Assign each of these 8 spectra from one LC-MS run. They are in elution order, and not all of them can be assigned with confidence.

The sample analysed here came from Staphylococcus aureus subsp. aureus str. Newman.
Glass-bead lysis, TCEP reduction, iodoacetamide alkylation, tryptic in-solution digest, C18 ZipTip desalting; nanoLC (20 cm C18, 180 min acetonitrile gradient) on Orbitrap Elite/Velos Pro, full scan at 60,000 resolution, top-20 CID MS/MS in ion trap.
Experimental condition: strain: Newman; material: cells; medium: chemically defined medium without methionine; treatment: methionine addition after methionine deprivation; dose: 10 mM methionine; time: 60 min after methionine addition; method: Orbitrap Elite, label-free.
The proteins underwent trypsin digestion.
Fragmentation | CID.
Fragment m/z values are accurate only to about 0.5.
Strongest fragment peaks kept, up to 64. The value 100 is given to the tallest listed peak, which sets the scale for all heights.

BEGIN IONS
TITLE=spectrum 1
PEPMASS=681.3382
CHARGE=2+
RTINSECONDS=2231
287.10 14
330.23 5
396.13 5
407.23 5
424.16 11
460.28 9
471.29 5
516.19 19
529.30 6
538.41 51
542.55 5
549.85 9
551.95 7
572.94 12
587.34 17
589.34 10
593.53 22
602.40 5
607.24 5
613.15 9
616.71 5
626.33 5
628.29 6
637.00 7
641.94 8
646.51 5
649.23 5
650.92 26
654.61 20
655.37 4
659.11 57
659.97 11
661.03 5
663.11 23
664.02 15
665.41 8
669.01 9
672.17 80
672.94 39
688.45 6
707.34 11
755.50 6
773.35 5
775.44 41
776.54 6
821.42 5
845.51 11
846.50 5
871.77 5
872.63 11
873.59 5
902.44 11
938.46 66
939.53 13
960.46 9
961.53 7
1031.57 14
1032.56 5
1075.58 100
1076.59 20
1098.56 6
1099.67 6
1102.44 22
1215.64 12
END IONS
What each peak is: 460.28 = y4, 589.34 = y5, 688.45 = y6, 775.44 = y7, 938.46 = y8, 1075.58 = y9, 538.41 = y9 2+, 602.40 = y10 2+, 287.10 = b2, 424.16 = b3, 587.34 = b4, 773.35 = b6, 902.44 = b7, 1031.57 = b8, 1102.44 = b9, 1215.64 = b10, 593.53 = y10-H2O 2+, 407.23 = b3-NH3, 755.50 = b6-H2O, 396.13 = a3, 672.17 = parent-H2O 2+, 776.54 = y7 isotope, 939.53 = y8 isotope, 1032.56 = b8 isotope, 1076.59 = y9 isotope
Proposed peptide: (cam)-TQHYSVEEAIK, probability 70% or anything else, probability 30%

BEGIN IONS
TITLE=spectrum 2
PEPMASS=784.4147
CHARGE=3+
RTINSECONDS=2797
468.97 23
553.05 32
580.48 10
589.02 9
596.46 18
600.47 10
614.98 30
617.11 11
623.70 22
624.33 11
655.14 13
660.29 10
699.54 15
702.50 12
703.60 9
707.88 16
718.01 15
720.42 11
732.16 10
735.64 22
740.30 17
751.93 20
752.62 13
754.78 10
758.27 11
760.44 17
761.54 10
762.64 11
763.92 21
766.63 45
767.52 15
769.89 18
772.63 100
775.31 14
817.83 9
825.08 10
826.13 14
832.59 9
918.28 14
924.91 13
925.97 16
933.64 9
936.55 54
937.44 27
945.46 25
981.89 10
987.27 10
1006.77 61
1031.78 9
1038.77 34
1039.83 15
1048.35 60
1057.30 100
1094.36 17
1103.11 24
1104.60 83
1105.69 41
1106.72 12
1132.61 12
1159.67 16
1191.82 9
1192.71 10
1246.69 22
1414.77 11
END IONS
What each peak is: 702.50 = y6, 936.55 = y8, 468.97 = y8 2+, 1104.60 = y10, 553.05 = y10 2+, 1191.82 = y11, 596.46 = y11 2+, 660.29 = y13 2+, 760.44 = y15 2+, 945.46 = y18 2+, 1159.67 = b12, 580.48 = b12 2+, 1246.69 = b13, 1414.77 = b15, 707.88 = b15 2+, 825.08 = b17 2+, 924.91 = b19 2+, 981.89 = b20 2+, 614.98 = b13-H2O 2+, 937.44 = y8 isotope, 1105.69 = y10 isotope
Proposed peptide: SGSDDKKITVGASPAPHAEILEK at M+1, probability 99%

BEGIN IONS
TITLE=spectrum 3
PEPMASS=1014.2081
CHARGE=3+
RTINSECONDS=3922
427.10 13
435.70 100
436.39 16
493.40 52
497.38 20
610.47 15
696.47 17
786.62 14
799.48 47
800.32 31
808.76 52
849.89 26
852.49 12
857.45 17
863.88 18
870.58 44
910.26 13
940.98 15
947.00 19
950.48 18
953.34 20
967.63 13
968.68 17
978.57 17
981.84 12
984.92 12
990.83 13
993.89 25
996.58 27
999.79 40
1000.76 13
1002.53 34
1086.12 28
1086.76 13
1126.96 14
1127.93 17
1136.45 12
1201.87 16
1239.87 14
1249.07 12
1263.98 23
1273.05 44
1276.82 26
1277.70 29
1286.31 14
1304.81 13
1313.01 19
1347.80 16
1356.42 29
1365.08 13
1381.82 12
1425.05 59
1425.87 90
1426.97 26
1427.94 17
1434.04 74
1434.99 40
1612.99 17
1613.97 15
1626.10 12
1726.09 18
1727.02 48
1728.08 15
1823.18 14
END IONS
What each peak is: 497.38 = y4, 870.58 = y7, 493.40 = y8 2+, 610.47 = y10 2+, 808.76 = y14 2+, 1136.45 = y20 2+, 1365.08 = y25 2+, 990.83 = y27 3+, 1425.87 = b14, 1626.10 = b16, 1086.12 = b21 2+, 1273.05 = b24 2+, 1434.04 = b27 2+, 967.63 = y8-H2O, 799.48 = y14-H2O 2+, 1276.82 = y23-H2O 2+, 1263.98 = b24-H2O 2+, 1425.05 = b27-H2O 2+, 435.70 = y7 2+ or b9 2+, 852.49 = b9-NH3 or y7-H2O, 1426.97 = b14 isotope
Proposed peptide: ALQSAGLEVTAIRDVTPVPHN(deam)GC(cam)RPPKR, probability 85% or anything else, probability 15%

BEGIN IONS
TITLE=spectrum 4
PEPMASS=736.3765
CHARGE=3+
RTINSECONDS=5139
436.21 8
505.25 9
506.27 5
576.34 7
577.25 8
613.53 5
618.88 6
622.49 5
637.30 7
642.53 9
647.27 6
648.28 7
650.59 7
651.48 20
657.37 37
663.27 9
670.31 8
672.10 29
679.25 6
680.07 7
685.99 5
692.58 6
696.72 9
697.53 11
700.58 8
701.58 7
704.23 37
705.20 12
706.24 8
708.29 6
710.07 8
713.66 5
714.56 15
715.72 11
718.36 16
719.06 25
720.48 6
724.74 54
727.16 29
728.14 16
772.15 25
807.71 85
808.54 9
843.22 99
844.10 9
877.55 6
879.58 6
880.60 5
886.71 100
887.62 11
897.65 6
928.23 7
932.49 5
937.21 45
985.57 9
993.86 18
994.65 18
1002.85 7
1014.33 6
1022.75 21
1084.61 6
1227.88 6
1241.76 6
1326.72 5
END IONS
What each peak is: 932.49 = y8, 672.10 = y12 2+, 772.15 = y14 2+, 807.71 = y15 2+, 843.22 = y16 2+, 886.71 = y17 2+, 937.21 = y18 2+, 1022.75 = y20 2+, 436.21 = b4, 505.25 = b5-H2O, 577.25 = b6-NH3, 647.27 = b7-H2O, 648.28 = b7-NH3
Proposed peptide: YGNTSAASIPLSIDQELKN(deam)GK, probability 75% or YGNTSAASIPLSIDQ(deam)ELKNGK, probability 15%
Same sequence; the site is what is uncertain.

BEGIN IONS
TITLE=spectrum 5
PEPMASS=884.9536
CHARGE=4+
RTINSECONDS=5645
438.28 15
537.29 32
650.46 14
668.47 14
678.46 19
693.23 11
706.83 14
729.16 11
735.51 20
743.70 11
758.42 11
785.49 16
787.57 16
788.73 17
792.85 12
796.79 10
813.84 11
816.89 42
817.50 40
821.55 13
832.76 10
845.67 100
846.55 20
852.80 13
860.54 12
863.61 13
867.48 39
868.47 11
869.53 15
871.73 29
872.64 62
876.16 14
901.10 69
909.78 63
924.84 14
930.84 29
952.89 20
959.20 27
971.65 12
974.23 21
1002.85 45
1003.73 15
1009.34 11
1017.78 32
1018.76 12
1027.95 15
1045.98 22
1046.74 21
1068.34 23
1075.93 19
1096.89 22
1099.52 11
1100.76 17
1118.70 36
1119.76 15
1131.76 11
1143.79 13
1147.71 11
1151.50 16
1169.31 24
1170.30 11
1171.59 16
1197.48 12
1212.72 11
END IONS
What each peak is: 1171.59 = y10, 678.46 = y12 2+, 735.51 = y13 2+, 816.89 = y14 2+, 845.67 = y15 2+, 909.78 = y16 2+, 959.20 = y17 2+, 1002.85 = y18 2+, 1045.98 = y19 2+, 1118.70 = y31 3+, 872.64 = b8, 1143.79 = b11, 860.54 = b17 2+
Proposed peptide: ALEYLKPGASITTTSSVQGYNPSPILH(cam)DYAASK, probability 25% or ALEYLKPGASITTTSSVQGYNPSPILHD(cam)YAASK, probability 10% or anything else, probability 65%
Same sequence; the site is what is uncertain.

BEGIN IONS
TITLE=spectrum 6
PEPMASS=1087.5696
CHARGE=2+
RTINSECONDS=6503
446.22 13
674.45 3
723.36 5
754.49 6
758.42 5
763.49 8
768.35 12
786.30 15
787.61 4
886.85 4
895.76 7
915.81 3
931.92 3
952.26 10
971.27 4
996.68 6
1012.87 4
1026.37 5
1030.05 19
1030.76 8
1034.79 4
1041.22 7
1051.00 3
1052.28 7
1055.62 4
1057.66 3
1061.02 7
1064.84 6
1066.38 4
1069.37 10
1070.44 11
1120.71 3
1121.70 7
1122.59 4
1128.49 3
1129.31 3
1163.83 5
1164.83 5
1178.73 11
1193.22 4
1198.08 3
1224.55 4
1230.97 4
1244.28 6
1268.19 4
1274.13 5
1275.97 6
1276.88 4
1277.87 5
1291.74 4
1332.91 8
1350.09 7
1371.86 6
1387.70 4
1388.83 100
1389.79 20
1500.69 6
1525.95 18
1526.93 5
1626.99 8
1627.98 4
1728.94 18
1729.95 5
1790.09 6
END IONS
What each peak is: 446.22 = y4, 674.45 = y6, 787.61 = y7, 1064.84 = y9, 1178.73 = y10, 1291.74 = y11, 1388.83 = y12, 1525.95 = y13, 763.49 = y13 2+, 1626.99 = y14, 1790.09 = y15, 895.76 = y15 2+, 952.26 = y16 2+, 1030.05 = y18 2+, 786.30 = b7, 996.68 = b9, 1224.55 = b11, 1387.70 = b12, 1500.69 = b13, 1728.94 = b15, 1371.86 = y12-NH3, 768.35 = b7-H2O, 758.42 = a7, 1389.79 = y12 isotope, 1526.93 = y13 isotope, 1627.98 = y14 isotope, 1729.95 = b15 isotope
Proposed peptide: DGVIYTHPINNYILN(deam)GITR, probability 99%

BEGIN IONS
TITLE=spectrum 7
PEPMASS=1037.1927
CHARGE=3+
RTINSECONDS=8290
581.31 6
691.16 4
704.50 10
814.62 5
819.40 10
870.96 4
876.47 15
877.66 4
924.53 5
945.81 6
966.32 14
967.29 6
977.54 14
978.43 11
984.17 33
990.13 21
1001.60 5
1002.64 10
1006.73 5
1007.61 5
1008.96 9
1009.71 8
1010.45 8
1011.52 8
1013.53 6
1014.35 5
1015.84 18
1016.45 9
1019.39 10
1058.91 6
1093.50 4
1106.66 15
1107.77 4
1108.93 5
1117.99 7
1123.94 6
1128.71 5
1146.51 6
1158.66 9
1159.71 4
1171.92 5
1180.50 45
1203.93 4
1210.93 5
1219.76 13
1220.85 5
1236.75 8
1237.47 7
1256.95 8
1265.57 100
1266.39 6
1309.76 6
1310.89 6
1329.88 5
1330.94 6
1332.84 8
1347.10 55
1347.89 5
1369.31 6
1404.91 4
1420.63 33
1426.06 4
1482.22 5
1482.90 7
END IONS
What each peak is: 704.50 = y7, 819.40 = y8, 876.47 = y9, 977.54 = y10, 1106.66 = y11, 1219.76 = y12, 1332.84 = y13, 814.62 = y16 2+, 870.96 = y17 2+, 1008.96 = y19 2+, 1180.50 = y22 2+, 1236.75 = y23 2+, 1265.57 = y24 2+, 1347.10 = y25 2+, 1420.63 = y26 2+, 990.13 = y27 3+, 581.31 = b5, 1093.50 = b10, 1482.90 = b13, 1002.64 = b18 2+, 984.17 = y27-H2O 3+, 877.66 = y9 isotope, 978.43 = y10 isotope, 1107.77 = y11 isotope, 1220.85 = y12 isotope
Proposed peptide: AAQM(ox)YGINEVYLISHALLETGN(deam)GTSQLAK, probability 95%

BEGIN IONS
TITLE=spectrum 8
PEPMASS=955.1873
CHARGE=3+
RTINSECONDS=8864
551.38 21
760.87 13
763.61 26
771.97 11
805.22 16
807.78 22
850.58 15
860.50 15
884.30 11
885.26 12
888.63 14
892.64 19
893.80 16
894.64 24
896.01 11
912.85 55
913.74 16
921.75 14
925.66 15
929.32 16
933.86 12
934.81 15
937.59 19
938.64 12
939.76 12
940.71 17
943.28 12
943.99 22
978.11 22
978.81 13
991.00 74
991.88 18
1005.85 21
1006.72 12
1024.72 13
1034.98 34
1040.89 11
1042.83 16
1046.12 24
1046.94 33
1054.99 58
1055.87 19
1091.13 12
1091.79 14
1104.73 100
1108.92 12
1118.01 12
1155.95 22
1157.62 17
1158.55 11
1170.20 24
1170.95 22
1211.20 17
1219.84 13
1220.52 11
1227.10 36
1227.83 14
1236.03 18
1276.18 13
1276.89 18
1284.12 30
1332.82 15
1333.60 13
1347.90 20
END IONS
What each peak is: 551.38 = y5, 763.61 = y7, 892.64 = y8, 1005.85 = y9, 1104.73 = y10, 805.22 = y14 2+, 912.85 = y16 2+, 991.00 = y18 2+, 1054.99 = y19 2+, 1227.10 = y22 2+, 1006.72 = y9 isotope
Proposed peptide: ALLNNMVQGVSQGYVK(cam)VLELVGVGYR, probability 35% or anything else, probability 65%